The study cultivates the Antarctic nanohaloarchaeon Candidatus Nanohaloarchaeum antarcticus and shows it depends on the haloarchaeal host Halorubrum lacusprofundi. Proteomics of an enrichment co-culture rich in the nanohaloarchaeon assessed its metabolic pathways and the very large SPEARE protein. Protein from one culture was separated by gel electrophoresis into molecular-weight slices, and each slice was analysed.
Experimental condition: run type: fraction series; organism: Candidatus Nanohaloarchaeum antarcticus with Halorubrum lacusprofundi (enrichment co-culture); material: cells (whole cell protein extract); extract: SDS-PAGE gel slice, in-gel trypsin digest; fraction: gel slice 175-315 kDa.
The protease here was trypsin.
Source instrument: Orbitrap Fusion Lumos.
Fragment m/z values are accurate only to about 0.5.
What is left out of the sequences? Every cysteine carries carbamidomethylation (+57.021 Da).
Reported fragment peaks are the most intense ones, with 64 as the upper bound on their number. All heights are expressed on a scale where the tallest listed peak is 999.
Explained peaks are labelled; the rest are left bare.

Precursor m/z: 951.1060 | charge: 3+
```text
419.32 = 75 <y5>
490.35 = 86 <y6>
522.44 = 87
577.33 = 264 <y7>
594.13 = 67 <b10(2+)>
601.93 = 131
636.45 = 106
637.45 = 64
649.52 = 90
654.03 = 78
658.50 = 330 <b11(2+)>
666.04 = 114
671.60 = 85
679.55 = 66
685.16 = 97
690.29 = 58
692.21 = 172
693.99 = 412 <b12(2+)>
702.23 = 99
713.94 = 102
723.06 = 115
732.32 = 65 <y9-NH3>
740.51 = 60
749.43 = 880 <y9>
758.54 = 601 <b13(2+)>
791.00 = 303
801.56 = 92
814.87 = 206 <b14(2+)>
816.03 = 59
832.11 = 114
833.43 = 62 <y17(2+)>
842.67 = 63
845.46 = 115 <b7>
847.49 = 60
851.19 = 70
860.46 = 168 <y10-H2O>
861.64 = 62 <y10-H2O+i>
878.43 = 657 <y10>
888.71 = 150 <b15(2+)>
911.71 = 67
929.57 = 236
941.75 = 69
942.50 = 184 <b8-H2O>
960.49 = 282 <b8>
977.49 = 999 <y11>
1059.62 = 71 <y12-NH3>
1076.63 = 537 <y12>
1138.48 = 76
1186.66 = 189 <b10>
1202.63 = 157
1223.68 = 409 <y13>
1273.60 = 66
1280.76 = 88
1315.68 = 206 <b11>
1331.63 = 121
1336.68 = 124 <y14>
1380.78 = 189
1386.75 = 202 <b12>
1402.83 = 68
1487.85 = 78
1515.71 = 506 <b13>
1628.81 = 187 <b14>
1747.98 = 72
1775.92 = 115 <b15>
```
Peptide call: LADCQTRDPEEAELFVVEGDSAGGSAK
ID confidence: 99%
Chemical formula: C118H187N33O47S | Error: -0.6 ppm | Matched intensity: 70% | Bonds covered: 14 of 26 | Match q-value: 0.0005 | Observed mass: 2850.296 Da | Order not fixed by the main ion series: L1-R7, P9-E10, G19-D20, G23-K27